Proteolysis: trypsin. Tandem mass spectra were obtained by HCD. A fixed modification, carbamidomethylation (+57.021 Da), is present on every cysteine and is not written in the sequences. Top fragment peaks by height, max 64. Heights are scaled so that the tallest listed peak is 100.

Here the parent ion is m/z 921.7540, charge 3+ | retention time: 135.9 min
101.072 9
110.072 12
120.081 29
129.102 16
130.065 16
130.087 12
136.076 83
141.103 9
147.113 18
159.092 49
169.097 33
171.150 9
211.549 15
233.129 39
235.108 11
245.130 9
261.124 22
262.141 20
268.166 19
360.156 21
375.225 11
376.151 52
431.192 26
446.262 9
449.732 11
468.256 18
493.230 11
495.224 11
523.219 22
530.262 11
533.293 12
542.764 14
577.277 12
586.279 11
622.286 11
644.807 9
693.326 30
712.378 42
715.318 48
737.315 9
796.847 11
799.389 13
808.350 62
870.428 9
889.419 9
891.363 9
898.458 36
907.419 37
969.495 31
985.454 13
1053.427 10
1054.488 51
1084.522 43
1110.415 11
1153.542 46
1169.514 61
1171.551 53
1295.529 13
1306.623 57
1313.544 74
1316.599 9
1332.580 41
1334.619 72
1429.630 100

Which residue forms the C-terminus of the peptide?
K (lysine).

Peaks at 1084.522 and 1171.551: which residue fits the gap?
The gap amounts to 87.029; the matching residue is serine (S) at residue mass 87.032.

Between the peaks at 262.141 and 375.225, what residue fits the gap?
Observed 113.084, residue mass 113.084, matched to leucine or isoleucine (L/I).

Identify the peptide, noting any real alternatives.
VPRDPFWAN[+0.9840]SYPYDFVDCSAIDK, 99%

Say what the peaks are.
120.081 [imm(F)], 129.102 [y1-H2O], 130.087 [y1-NH3], 136.076 [imm(Y)], 147.113 [y1], 159.092 [imm(W)], 233.129 [YP-CO internal], 245.130 [PF internal], 261.124 [YP internal], 262.141 [y2], 360.156 [DPF internal], 375.225 [y3], 376.151 [PYD internal], 446.262 [y4], 449.732 [b7^2], 468.256 [b4], 523.219 [PYDF internal], 533.293 [y5], 542.764 [b9^2], 577.277 [b10-H2O^2], 586.279 [b10^2], 622.286 [PYDFV internal], 693.326 [y6], 712.378 [b6], 715.318 [y12^2], 737.315 [PYDFVD internal], 796.847 [y13^2], 799.389 [PRDPFW internal], 808.350 [y7], 898.458 [b7], 907.419 [y8], 969.495 [b8], 1054.488 [y9], 1084.522 [b9], 1153.542 [b10-H2O], 1169.514 [y10], 1171.551 [b10], 1306.623 [a11], 1316.599 [b11-H2O], 1332.580 [y11], 1334.619 [b11], 1429.630 [y12]